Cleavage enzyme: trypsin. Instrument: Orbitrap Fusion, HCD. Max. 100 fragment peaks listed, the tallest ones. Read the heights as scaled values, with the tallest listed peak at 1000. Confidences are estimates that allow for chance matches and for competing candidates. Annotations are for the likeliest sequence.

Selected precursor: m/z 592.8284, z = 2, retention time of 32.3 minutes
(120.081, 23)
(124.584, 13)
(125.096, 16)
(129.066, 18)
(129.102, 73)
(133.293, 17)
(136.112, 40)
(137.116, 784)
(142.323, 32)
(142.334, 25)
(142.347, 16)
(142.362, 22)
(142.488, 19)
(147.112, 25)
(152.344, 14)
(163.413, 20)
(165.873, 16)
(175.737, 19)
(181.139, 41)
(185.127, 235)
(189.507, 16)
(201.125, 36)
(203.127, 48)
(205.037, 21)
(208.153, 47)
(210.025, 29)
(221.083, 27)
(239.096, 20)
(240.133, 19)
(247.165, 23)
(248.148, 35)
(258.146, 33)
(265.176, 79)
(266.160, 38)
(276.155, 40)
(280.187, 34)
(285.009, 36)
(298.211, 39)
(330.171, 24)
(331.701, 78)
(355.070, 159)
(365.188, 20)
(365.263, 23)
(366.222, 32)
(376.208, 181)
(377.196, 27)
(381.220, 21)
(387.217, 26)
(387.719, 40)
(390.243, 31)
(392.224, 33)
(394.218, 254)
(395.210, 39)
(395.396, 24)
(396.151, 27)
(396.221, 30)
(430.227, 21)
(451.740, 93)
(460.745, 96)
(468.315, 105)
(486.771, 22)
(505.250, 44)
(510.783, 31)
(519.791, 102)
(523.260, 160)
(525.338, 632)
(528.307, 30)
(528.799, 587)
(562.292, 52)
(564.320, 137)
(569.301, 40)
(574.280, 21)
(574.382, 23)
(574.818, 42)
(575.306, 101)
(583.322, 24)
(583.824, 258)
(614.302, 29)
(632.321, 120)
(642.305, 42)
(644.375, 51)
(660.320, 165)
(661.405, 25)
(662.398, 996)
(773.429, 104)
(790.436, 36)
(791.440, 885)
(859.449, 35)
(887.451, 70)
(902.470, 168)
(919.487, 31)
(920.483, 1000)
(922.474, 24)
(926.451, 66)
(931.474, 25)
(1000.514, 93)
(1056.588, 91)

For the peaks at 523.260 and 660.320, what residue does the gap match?
The observed gap, 137.060, agrees with the residue mass of histidine (H), 137.059.

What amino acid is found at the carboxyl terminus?
It is arginine (R).

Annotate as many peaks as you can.
129.066 is b2; 185.127 is y1; 208.153 is internal-AK[+8.0142]; 247.165 is b3-H2O; 248.148 is b3-NH3; 265.176 is b3; 266.160 is internal-K[+8.0142]E; 298.211 is y2; 331.701 is y6++; 366.222 is a4; 376.208 is b4-H2O; 377.196 is b4-NH3; 387.217 is y7-H2O++; 394.218 is b4; 396.151 is internal-EEH; 396.221 is y7++; 451.740 is y8-H2O++; 460.745 is y8++; 468.315 is y4; 505.250 is b5-H2O; 519.791 is y9-H2O++; 523.260 is b5; 525.338 is y5; 528.799 is y9++; 564.320 is y10++; 583.824 is p-H2O++; 632.321 is a6; 642.305 is b6-H2O; 660.320 is b6; 662.398 is y6; 773.429 is y7-H2O; 791.440 is y7; 859.449 is a9; 887.451 is b9; 902.470 is y8-H2O; 920.483 is y8; 1056.588 is y9

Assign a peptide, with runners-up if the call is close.
GAK[+8.0142]EEHGGLIR[+10.0083] (99%)

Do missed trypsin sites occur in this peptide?
None present.

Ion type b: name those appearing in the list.
b2, b3, b4, b5, b6 and b9.